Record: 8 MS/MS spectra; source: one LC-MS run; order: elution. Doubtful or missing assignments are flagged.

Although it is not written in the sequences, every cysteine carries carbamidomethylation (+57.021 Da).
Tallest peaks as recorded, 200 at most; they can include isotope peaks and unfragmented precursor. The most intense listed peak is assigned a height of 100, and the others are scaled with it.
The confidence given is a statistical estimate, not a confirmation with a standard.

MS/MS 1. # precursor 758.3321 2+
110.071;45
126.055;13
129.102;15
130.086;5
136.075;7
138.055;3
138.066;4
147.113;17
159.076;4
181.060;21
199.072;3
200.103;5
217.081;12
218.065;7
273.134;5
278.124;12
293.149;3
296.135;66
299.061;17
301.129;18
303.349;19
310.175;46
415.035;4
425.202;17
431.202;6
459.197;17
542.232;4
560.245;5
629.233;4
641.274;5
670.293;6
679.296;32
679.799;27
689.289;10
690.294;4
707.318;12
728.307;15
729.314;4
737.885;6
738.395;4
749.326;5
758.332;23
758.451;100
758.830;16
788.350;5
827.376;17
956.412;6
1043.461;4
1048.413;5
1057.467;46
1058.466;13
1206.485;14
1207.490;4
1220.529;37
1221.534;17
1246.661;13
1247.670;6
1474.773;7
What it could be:
#1 TGHYTEVSSEDYK	confident, 99%
What each peak is: 147.113 y1; 310.175 y2; 425.202 y3; 641.274 y5; 728.307 y6; 827.376 y7; 956.412 y8; 1057.467 y9; 1220.529 y10; 679.296 y11++; 159.076 b2; 296.135 b3; 459.197 b4; 560.245 b5; 689.289 b6; 788.350 b7; 1206.485 b11; 129.102 y1-H2O; 130.086 y1-NH3; 293.149 y2-NH3; 670.293 y11-H2O++; 278.124 b3-H2O; 542.232 b5-H2O; 431.202 a4; 749.326 precursor-H2O++; 758.332 precursor++; 199.072 internal SE-H2O; 217.081 internal SE; 273.134 internal HY-CO; 301.129 internal HY; 110.071 imm(H); 136.075 imm(Y); 679.799 y11++ 13C; 690.294 b6 13C; 729.314 y6 13C; 758.830 precursor++ 13C; 1058.466 y9 13C; 1207.490 b11 13C; 1221.534 y10 13C

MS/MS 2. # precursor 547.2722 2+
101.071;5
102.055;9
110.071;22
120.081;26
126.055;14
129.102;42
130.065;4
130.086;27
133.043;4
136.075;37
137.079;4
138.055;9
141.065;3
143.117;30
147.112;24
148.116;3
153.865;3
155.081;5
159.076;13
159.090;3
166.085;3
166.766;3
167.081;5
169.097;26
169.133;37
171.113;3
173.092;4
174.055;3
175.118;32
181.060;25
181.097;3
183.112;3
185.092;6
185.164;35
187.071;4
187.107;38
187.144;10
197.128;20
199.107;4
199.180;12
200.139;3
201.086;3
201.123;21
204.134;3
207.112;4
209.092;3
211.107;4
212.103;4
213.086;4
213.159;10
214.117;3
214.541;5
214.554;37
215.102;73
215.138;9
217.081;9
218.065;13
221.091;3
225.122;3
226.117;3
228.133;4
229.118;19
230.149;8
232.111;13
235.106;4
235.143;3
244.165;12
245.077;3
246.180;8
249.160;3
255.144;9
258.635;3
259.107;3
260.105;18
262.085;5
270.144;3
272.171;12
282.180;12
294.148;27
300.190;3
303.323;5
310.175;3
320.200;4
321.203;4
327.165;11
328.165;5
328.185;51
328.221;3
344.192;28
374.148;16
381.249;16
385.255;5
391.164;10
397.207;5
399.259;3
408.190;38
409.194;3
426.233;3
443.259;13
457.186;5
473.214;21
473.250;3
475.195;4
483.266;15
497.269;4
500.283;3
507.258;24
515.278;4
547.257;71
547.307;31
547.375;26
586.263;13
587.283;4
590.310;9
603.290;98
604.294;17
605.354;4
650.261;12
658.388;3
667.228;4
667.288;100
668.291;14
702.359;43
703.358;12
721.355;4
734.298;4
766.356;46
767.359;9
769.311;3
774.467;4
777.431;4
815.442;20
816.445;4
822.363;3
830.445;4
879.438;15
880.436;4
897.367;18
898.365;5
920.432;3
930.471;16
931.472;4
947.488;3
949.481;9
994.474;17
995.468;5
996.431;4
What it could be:
#1 VDLVCVNM(ox)K	confident, 99%
What each peak is: 147.112 y1; 294.148 y2; 408.190 y3; 507.258 y4; 667.288 y5; 766.356 y6; 879.438 y7; 994.474 y8; 215.102 b2; 328.185 b3; 587.283 b5; 129.102 y1-H2O; 130.086 y1-NH3; 230.149 y2-CH4SO; 344.192 y3-CH4SO; 391.164 y3-NH3; 443.259 y4-CH4SO; 603.290 y5-CH4SO; 650.261 y5-NH3; 702.359 y6-CH4SO; 815.442 y7-CH4SO; 930.471 y8-CH4SO; 310.175 b3-H2O; 187.107 a2; 300.190 a3; 374.148 internal CVN; 473.214 internal VCVN; 133.043 imm(C(cam)); 148.116 y1 13C; 409.194 y3 13C; 604.294 y5-CH4SO 13C; 668.291 y5 13C; 703.358 y6-CH4SO 13C; 767.359 y6 13C; 816.445 y7-CH4SO 13C; 880.436 y7 13C; 931.472 y8-CH4SO 13C

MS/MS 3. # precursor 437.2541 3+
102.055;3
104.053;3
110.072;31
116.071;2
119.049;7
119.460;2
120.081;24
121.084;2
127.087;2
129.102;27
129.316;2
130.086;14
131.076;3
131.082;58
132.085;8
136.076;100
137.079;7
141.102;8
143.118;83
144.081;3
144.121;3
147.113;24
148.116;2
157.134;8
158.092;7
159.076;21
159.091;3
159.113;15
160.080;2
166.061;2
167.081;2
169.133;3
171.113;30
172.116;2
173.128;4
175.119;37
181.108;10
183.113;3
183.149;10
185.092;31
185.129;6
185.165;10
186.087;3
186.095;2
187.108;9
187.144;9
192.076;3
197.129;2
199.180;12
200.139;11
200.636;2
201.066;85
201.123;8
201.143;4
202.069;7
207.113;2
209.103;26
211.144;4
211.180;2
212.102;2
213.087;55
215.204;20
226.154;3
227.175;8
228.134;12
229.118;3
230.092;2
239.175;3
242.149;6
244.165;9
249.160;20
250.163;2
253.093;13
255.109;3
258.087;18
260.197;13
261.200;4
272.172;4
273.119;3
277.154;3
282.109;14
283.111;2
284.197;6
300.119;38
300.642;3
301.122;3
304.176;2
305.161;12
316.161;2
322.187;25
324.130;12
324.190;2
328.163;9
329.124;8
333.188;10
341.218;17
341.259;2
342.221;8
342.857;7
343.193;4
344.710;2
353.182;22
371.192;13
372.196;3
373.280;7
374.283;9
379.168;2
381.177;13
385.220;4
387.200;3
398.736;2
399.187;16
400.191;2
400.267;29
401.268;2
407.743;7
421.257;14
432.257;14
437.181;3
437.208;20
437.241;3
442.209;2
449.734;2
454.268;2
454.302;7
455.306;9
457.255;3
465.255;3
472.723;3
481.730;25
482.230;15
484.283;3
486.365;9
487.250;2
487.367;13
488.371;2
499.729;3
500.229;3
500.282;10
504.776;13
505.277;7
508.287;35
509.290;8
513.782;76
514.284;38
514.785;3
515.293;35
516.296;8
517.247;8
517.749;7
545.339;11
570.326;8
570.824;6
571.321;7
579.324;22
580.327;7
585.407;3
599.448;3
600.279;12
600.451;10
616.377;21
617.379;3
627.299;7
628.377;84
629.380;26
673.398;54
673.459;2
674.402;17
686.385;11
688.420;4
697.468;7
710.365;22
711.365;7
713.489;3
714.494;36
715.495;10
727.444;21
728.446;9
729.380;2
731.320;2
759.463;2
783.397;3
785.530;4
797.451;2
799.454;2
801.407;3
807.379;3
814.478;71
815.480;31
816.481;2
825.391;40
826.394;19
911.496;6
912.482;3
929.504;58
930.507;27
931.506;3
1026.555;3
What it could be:
#1 GLIPDSVIDRPK	confident, 99%
What each peak is: 147.113 y1; 244.165 y2; 400.267 y3; 200.636 y3++; 628.377 y5; 727.444 y6; 814.478 y7; 407.743 y7++; 929.504 y8; 465.255 y8++; 1026.555 y9; 513.782 y9++; 342.857 y9+++; 570.326 y10++; 171.113 b2; 284.197 b3; 129.102 y1-H2O; 130.086 y1-NH3; 226.154 y2-H2O; 797.451 y7-NH3; 398.736 y7-H2O++; 911.496 y8-H2O; 912.482 y8-NH3; 504.776 y9-H2O++; 143.118 a2; 282.109 internal PDS-H2O; 300.119 internal PDS; 385.220 internal IDR; 399.187 internal PDSV; 627.299 internal PDSVID; 144.121 a2 13C; 148.116 y1 13C; 172.116 b2 13C; 283.111 internal PDS-H2O 13C; 301.122 internal PDS 13C; 343.193 y9+++ 13C; 400.191 internal PDSV 13C; 401.268 y3 13C; 505.277 y9-H2O++ 13C; 514.284 y9++ 13C; 514.785 y9++ 13C2; 570.824 y10++ 13C; 571.321 y10++ 13C2; 629.380 y5 13C; 728.446 y6 13C; 815.480 y7 13C; 816.481 y7 13C2; 930.507 y8 13C; 931.506 y8 13C2

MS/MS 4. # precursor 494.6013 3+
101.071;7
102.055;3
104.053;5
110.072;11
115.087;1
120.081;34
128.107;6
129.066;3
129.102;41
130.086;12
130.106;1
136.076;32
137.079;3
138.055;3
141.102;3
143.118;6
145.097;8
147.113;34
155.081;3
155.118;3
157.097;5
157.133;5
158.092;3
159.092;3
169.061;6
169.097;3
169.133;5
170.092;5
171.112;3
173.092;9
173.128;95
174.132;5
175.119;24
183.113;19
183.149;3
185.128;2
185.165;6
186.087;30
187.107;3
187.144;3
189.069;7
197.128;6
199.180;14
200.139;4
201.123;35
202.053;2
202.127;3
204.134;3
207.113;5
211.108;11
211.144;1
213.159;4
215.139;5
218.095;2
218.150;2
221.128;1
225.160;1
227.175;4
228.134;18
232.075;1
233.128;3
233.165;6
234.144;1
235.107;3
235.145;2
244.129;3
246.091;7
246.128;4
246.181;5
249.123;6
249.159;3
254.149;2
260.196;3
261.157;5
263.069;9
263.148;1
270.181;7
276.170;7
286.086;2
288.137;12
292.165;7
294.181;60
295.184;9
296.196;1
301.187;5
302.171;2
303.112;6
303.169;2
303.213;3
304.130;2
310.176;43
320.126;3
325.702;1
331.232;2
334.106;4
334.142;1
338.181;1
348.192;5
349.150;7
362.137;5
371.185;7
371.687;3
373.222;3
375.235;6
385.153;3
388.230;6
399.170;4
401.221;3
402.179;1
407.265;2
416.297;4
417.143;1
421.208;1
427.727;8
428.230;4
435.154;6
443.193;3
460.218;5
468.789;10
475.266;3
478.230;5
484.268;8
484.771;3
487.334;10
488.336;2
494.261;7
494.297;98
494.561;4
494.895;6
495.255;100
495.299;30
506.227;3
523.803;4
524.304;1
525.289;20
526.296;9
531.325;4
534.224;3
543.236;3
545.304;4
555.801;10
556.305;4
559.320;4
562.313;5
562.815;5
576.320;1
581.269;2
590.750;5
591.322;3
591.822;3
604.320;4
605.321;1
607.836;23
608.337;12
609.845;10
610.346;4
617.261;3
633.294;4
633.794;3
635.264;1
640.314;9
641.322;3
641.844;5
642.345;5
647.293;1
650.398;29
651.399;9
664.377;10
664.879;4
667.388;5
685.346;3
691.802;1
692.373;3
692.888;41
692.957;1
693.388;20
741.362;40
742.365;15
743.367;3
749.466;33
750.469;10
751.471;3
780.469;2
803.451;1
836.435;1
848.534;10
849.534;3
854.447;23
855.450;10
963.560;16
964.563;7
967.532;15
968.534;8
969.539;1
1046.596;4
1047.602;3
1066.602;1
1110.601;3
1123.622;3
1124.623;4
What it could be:
#1 LNMGVLITDHNVR	confident, 99%
What each peak is: 175.119 y1; 388.230 y3; 525.289 y4; 263.148 y4++; 640.314 y5; 741.362 y6; 371.185 y6++; 854.447 y7; 427.727 y7++; 967.532 y8; 484.268 y8++; 1066.602 y9; 1123.622 y10; 562.313 y10++; 228.134 b2; 158.092 y1-NH3; 836.435 y7-H2O; 475.266 y8-H2O++; 211.108 b2-NH3; 399.170 b4-NH3; 200.139 a2; 104.053 imm(M); 110.072 imm(H); 371.687 y6++ 13C; 428.230 y7++ 13C; 484.771 y8++ 13C; 526.296 y4 13C; 562.815 y10++ 13C; 641.322 y5 13C; 742.365 y6 13C; 743.367 y6 13C2; 855.450 y7 13C; 968.534 y8 13C; 969.539 y8 13C2; 1124.623 y10 13C

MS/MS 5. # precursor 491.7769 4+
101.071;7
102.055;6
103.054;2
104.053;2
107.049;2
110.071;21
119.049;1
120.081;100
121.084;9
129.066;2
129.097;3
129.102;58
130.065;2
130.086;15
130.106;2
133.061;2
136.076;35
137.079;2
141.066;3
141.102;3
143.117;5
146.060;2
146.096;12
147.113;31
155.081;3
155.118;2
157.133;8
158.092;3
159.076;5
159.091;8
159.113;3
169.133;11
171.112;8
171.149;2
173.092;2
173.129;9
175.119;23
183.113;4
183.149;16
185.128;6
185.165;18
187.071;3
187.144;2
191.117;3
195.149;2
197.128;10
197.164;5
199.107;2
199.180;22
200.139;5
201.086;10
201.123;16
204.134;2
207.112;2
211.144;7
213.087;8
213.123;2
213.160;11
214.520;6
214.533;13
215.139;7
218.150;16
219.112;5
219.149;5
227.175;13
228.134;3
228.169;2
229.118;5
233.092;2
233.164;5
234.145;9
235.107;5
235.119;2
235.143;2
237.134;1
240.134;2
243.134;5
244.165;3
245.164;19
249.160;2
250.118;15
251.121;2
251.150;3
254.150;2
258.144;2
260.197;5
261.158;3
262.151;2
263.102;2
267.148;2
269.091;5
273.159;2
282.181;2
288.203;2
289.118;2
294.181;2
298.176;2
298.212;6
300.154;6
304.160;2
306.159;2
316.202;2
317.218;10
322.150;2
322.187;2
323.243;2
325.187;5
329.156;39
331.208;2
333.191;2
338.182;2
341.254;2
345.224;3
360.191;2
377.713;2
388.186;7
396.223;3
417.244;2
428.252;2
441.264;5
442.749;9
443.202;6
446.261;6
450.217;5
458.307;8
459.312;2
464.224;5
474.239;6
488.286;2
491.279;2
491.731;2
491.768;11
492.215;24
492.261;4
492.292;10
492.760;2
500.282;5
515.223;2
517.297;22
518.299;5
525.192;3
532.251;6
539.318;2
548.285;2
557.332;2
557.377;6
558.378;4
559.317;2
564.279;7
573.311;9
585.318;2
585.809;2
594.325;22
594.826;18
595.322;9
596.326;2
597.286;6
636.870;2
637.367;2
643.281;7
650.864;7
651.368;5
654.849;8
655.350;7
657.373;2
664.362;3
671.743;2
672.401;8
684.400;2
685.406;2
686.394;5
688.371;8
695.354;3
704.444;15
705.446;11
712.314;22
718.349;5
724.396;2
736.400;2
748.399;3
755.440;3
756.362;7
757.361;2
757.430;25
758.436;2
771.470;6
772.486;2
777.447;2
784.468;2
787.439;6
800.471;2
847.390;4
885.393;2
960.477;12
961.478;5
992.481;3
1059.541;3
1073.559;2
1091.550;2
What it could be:
#1 KVIESVYRPDLFAEVAK	confident, 99%
What each peak is: 147.113 y1; 218.150 y2; 317.218 y3; 159.113 y3++; 446.261 y4; 517.297 y5; 664.362 y6; 777.447 y7; 654.849 y11++; 228.169 b2; 341.254 b3; 557.332 b5; 488.286 b8++; 594.325 b10++; 650.864 b11++; 724.396 b12++; 129.102 y1-H2O; 130.086 y1-NH3; 200.139 y2-H2O; 201.123 y2-NH3; 428.252 y4-H2O; 211.144 b2-NH3; 323.243 b3-H2O; 539.318 b5-H2O; 585.318 b10-H2O++; 585.809 b10-NH3++; 300.154 internal AEV; 532.251 internal YRPD; 102.055 imm(E); 120.081 imm(F); 136.076 imm(Y); 121.084 imm(F) 13C; 130.106 y1-H2O 13C; 137.079 imm(Y) 13C; 518.299 y5 13C; 594.826 b10++ 13C; 651.368 b11++ 13C; 655.350 y11++ 13C

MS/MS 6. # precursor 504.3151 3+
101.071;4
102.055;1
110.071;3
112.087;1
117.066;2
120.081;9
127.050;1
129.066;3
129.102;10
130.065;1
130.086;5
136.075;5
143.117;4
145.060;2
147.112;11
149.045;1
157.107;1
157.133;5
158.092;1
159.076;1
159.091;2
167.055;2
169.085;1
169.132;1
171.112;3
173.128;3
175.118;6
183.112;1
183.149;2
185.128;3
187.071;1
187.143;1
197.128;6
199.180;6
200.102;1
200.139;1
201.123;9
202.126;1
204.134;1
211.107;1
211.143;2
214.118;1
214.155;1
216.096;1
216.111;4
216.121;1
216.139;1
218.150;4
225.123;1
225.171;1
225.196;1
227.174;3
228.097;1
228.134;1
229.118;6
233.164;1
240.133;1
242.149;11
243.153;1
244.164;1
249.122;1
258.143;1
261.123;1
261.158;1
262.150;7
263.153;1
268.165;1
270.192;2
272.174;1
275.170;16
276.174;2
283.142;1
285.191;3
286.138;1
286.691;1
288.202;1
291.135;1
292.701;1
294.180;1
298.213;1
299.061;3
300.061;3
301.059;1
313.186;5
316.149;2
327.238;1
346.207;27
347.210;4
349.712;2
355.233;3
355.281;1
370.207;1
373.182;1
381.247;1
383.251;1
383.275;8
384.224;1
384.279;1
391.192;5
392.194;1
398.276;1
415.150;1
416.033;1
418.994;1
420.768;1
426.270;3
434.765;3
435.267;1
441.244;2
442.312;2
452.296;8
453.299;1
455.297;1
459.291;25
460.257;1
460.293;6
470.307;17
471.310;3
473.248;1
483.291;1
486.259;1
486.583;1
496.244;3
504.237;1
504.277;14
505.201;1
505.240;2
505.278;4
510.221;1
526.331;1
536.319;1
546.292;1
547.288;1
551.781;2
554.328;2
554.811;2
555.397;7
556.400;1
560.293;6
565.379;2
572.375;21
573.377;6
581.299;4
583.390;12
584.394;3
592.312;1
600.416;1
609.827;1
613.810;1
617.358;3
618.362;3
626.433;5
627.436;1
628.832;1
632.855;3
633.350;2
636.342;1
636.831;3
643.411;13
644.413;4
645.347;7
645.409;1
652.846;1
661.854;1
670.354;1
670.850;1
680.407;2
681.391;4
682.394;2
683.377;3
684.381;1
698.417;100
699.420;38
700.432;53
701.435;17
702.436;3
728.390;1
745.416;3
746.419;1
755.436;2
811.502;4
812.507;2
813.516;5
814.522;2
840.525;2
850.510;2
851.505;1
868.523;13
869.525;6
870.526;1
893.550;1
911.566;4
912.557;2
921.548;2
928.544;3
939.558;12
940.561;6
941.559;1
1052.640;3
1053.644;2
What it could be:
#1 RLLSLDLGALLAGAK	leaning, 70%
What each peak is: 147.112 y1; 218.150 y2; 275.170 y3; 346.207 y4; 459.291 y5; 572.375 y6; 286.691 y6++; 643.411 y7; 700.432 y8; 813.516 y9; 928.544 y10; 270.192 b2; 383.275 b3; 470.307 b4; 583.390 b5; 698.417 b6; 349.712 b6++; 811.502 b7; 868.523 b8; 434.765 b8++; 939.558 b9; 1052.640 b10; 129.102 y1-H2O; 130.086 y1-NH3; 200.139 y2-H2O; 201.123 y2-NH3; 258.143 y3-NH3; 452.296 b4-H2O; 565.379 b5-H2O; 680.407 b6-H2O; 681.391 b6-NH3; 850.510 b8-H2O; 921.548 b9-H2O; 355.281 a3; 442.312 a4; 555.397 a5; 840.525 a8; 911.566 a9; 101.071 internal GA-CO; 129.066 internal GA; 143.117 internal LG-CO; 157.133 internal AL-CO; 171.112 internal LG; 185.128 internal AL; 199.180 internal LL-CO; 200.102 internal AGA; 227.174 internal LL; 229.118 internal LD; 242.149 internal LGA; 286.138 internal DLG; 298.213 internal ALL; 313.186 internal LAGA; 316.149 internal SLD; 355.233 internal LGAL; 112.087 imm(R-NH3); 202.126 y2-NH3 13C; 243.153 internal LGA 13C; 276.174 y3 13C; 347.210 y4 13C; 384.279 b3 13C; 435.267 b8++ 13C; 453.299 b4-H2O 13C; 460.293 y5 13C; 471.310 b4 13C; 556.400 a5 13C; 573.377 y6 13C; 584.394 b5 13C; 644.413 y7 13C; 682.394 b6-NH3 13C; 699.420 b6 13C; 701.435 y8 13C; 702.436 y8 13C2; 812.507 b7 13C; 814.522 y9 13C; 851.505 b8-H2O 13C; 869.525 b8 13C; 870.526 b8 13C2; 940.561 b9 13C; 941.559 b9 13C2; 1053.644 b10 13C

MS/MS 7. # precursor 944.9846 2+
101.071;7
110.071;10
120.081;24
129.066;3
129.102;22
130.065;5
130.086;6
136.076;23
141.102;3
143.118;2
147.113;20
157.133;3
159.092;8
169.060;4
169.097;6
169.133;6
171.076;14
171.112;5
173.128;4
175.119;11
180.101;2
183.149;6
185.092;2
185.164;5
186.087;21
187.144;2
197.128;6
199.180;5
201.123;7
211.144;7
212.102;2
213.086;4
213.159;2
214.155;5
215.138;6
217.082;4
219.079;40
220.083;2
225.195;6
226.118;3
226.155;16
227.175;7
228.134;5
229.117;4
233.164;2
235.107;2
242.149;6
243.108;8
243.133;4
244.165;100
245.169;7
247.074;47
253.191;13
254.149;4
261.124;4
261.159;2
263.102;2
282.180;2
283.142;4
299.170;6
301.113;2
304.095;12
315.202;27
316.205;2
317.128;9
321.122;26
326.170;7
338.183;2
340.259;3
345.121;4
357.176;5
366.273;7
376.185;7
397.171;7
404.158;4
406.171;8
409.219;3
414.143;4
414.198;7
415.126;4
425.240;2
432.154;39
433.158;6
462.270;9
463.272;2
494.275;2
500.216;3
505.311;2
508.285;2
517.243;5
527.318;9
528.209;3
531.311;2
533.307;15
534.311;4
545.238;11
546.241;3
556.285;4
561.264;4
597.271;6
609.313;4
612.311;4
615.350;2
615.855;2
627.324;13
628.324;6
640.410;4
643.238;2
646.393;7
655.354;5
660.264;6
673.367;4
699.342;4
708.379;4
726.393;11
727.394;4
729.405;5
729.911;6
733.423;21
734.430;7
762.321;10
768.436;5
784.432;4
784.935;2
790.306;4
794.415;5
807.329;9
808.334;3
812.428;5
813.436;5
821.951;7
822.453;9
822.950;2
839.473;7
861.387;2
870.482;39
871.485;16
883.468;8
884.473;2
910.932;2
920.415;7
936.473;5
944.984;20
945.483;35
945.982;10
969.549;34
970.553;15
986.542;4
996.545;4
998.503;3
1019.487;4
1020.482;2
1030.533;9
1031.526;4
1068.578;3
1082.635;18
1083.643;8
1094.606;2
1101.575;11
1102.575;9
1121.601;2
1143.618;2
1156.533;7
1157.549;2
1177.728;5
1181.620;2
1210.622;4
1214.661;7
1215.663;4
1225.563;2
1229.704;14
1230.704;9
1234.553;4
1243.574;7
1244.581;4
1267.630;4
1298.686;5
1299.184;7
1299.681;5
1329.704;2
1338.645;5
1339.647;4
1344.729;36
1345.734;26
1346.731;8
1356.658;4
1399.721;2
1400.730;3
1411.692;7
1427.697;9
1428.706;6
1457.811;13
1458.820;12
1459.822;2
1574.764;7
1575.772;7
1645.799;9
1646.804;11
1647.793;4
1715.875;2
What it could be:
#1 DMGQIDFIVHSIAFAPK	confident, 99%
What each peak is: 147.113 y1; 244.165 y2; 315.202 y3; 462.270 y4; 533.307 y5; 646.393 y6; 733.423 y7; 870.482 y8; 969.549 y9; 1082.635 y10; 1229.704 y11; 615.350 y11++; 1344.729 y12; 1457.811 y13; 729.405 y13++; 821.951 y15++; 247.074 b2; 304.095 b3; 432.154 b4; 545.238 b5; 660.264 b6; 807.329 b7; 920.415 b8; 1019.487 b9; 1156.533 b10; 1243.574 b11; 1356.658 b12; 1427.697 b13; 1574.764 b14; 1645.799 b15; 129.102 y1-H2O; 130.086 y1-NH3; 226.155 y2-H2O; 784.432 y14-H2O++; 414.143 b4-H2O; 415.126 b4-NH3; 528.209 b5-NH3; 643.238 b6-NH3; 790.306 b7-NH3; 1225.563 b11-H2O; 1338.645 b12-H2O; 219.079 a2; 404.158 a4; 517.243 a5; 936.473 precursor-NH3++; 944.984 precursor++; 141.102 internal AP-CO; 169.097 internal AP; 173.128 internal SI-CO; 185.164 internal IV-CO; 186.087 internal GQ; 201.123 internal SI; 213.159 internal IV; 214.155 internal QI-CO; 229.117 internal ID; 233.164 internal FI-CO; 235.107 internal DF-CO; 242.149 internal QI; 261.159 internal FI; 263.102 internal DF; 299.170 internal GQI; 317.128 internal MGQ; 338.183 internal HSI; 357.176 internal QID; 376.185 internal IDF; 409.219 internal HSIA; 414.198 internal GQID; 101.071 imm(Q); 110.071 imm(H); 120.081 imm(F); 220.083 a2 13C; 245.169 y2 13C; 316.205 y3 13C; 433.158 b4 13C; 463.272 y4 13C; 534.311 y5 13C; 546.241 b5 13C; 615.855 y11++ 13C; 729.911 y13++ 13C; 734.430 y7 13C; 784.935 y14-H2O++ 13C; 808.334 b7 13C; 822.453 y15++ 13C; 822.950 y15++ 13C2; 871.485 y8 13C; 945.483 precursor++ 13C; 945.982 precursor++ 13C2; 970.553 y9 13C; 1020.482 b9 13C; 1083.643 y10 13C; 1230.704 y11 13C; 1244.581 b11 13C; 1339.647 b12-H2O 13C; 1345.734 y12 13C; 1346.731 y12 13C2; 1428.706 b13 13C; 1458.820 y13 13C; 1459.822 y13 13C2; 1575.772 b14 13C; 1646.804 b15 13C

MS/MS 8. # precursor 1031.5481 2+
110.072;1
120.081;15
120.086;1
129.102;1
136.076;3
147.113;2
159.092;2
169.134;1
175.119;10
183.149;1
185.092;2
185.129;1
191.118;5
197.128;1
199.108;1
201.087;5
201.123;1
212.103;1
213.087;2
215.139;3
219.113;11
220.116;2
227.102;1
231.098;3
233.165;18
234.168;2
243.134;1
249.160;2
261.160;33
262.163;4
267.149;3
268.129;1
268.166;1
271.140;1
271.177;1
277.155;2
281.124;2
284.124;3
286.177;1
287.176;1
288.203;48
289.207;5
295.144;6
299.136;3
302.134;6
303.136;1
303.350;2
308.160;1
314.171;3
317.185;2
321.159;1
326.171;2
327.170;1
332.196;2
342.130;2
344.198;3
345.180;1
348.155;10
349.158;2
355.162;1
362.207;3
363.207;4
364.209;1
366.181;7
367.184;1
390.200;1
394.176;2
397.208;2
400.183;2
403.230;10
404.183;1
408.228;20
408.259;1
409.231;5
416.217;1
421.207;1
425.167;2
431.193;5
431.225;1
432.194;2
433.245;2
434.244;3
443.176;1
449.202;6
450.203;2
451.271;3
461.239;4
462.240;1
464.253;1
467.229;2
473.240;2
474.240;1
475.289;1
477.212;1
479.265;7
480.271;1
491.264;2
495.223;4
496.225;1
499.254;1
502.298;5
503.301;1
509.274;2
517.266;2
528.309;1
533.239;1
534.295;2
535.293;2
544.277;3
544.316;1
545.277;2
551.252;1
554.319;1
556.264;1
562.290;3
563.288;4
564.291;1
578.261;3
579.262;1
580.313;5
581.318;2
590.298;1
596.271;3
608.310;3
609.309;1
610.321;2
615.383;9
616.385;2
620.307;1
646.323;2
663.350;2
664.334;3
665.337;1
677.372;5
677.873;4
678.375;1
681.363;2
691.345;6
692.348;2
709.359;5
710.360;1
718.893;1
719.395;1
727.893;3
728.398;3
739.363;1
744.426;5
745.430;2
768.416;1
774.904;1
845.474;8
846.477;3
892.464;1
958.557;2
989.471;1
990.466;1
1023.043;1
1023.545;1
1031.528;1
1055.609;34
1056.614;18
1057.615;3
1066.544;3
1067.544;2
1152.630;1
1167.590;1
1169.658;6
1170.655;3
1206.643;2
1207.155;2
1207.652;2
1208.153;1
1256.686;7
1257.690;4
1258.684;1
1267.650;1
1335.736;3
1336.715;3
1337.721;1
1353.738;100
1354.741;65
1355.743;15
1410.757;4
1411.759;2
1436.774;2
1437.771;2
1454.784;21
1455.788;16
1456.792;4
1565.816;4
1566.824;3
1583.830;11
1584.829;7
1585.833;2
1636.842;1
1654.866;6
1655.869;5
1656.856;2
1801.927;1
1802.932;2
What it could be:
#1 LFFAETPSNPLTELVDIR	confident, 99%
What each peak is: 175.119 y1; 288.203 y2; 403.230 y3; 502.298 y4; 615.383 y5; 744.426 y6; 845.474 y7; 958.557 y8; 1055.609 y9; 528.309 y9++; 1169.658 y10; 1256.686 y11; 1353.738 y12; 677.372 y12++; 1454.784 y13; 727.893 y13++; 1583.830 y14; 1654.866 y15; 1801.927 y16; 261.160 b2; 408.228 b3; 479.265 b4; 608.310 b5; 709.359 b6; 271.177 y2-NH3; 1152.630 y10-NH3; 1335.736 y12-H2O; 1336.715 y12-NH3; 1436.774 y13-H2O; 718.893 y13-H2O++; 1565.816 y14-H2O; 1636.842 y15-H2O; 892.464 y16-H2O++; 590.298 b5-H2O; 691.345 b6-H2O; 989.471 b9-H2O; 233.165 a2; 451.271 a4; 580.313 a5; 681.363 a6; 1023.043 precursor-NH3++; 185.092 internal PS; 191.118 internal FA-CO; 197.128 internal LT-H2O; 199.108 internal TP; 201.087 internal AE; 212.103 internal NP; 213.087 internal ET-H2O; 215.139 internal LT; 219.113 internal FA; 231.098 internal ET; 243.134 internal EL; 267.149 internal FF-CO; 281.124 internal PSN-H2O; 284.124 internal AET-H2O; 295.144 internal FF; 299.136 internal PSN; 302.134 internal AET; 348.155 internal FAE; 366.181 internal FFA; 400.183 internal TPSN; 449.202 internal FAET; 495.223 internal FFAE; 509.274 internal PSNPL; 554.319 internal PLTEL; 610.321 internal PSNPLT; 120.081 imm(F); 220.116 internal FA 13C; 234.168 a2 13C; 262.163 b2 13C; 289.207 y2 13C; 303.136 internal AET 13C; 349.158 internal FAE 13C; 367.184 internal FFA 13C; 409.231 b3 13C; 450.203 internal FAET 13C; 480.271 b4 13C; 496.225 internal FFAE 13C; 503.301 y4 13C; 581.318 a5 13C; 609.309 b5 13C; 616.385 y5 13C; 677.873 y12++ 13C; 678.375 y12++ 13C2; 692.348 b6-H2O 13C; 710.360 b6 13C; 728.398 y13++ 13C; 745.430 y6 13C; 846.477 y7 13C; 990.466 b9-H2O 13C; 1023.545 precursor-NH3++ 13C; 1056.614 y9 13C; 1057.615 y9 13C2; 1170.655 y10 13C; 1257.690 y11 13C; 1258.684 y11 13C2; 1337.721 y12-NH3 13C; 1354.741 y12 13C; 1355.743 y12 13C2; 1437.771 y13-H2O 13C; 1455.788 y13 13C; 1456.792 y13 13C2; 1566.824 y14-H2O 13C; 1584.829 y14 13C; 1585.833 y14 13C2; 1655.869 y15 13C

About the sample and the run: Digest: trypsin.